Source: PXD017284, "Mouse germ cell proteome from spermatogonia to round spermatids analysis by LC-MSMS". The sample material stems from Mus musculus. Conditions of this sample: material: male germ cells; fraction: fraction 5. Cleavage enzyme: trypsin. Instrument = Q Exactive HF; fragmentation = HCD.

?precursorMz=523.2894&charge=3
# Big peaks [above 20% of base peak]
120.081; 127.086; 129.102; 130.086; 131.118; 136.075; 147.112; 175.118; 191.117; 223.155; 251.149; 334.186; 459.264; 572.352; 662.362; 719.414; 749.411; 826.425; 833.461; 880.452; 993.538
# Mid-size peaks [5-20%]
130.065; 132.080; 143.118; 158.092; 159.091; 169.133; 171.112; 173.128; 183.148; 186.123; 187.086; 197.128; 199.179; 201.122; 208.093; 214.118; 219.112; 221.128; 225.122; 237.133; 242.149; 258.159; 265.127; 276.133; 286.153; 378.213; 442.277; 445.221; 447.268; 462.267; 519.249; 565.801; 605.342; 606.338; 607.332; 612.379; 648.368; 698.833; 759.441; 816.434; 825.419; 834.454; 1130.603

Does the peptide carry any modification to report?
No reportable modification.

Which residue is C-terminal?
R, arginine.

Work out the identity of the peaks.
mz,ion
175.118,y1
462.267,y4
648.368,y6
749.411,y7
880.452,y8
993.538,y9
1130.603,y10
565.801,y10++
242.149,b2
158.092,y1-NH3
606.338,y11-H2O++
225.122,b2-NH3
334.186,int PVH
447.268,int PVHI

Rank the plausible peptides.
IQPVHIMTSVSSLR
How sure: confident